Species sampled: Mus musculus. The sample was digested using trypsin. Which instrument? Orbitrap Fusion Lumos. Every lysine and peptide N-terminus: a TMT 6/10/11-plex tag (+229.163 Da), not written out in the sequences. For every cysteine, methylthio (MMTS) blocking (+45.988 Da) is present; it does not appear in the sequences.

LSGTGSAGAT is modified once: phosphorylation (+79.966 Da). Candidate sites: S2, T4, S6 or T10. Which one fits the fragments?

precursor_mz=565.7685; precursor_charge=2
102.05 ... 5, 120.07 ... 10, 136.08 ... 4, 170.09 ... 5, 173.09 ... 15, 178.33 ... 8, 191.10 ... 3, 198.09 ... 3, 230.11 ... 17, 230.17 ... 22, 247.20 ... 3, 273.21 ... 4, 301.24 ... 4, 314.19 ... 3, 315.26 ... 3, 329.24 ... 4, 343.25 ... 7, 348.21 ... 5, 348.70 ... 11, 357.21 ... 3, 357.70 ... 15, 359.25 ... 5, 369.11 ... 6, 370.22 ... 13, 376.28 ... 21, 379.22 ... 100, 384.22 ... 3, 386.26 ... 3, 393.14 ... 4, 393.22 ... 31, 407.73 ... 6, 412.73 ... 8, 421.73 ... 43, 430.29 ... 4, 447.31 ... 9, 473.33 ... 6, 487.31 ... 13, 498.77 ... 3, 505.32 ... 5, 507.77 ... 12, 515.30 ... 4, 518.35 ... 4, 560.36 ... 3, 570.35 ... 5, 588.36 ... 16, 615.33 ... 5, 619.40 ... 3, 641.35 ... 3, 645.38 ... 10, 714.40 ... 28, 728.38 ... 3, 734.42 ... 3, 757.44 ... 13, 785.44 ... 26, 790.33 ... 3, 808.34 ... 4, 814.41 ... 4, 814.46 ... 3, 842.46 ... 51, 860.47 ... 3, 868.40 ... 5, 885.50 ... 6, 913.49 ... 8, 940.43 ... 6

The modification is located at S6, i.e. LSGTGS[+79.9663]AGAT. The ion evidence from b4 at 588.36 and b5 at 645.38 matches a modified S6 and not a modification on T4. For b3 at 487.31, b4 at 588.36 and b5 at 645.38, S6 gives a match and placement on S2 gives none. A modification at S6 accounts for y1 at 120.07, y2 at 191.10 and b8 at 940.43, whereas one at T10 does not.

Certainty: very high
Peak identities:
842.46: b8-H3PO4
714.40: b6-H3PO4
785.44: b7-H3PO4
230.17: tag ion
230.11: y3-H2O
588.36: b4
173.09: y2-H2O
487.31: b3
120.07: y1
645.38: b5
913.49: b9-H3PO4
343.25: b1
940.43: b8
570.35: b4-H2O
102.05: y1-H2O
430.29: b2
191.10: y2
560.36: a4
315.26: a1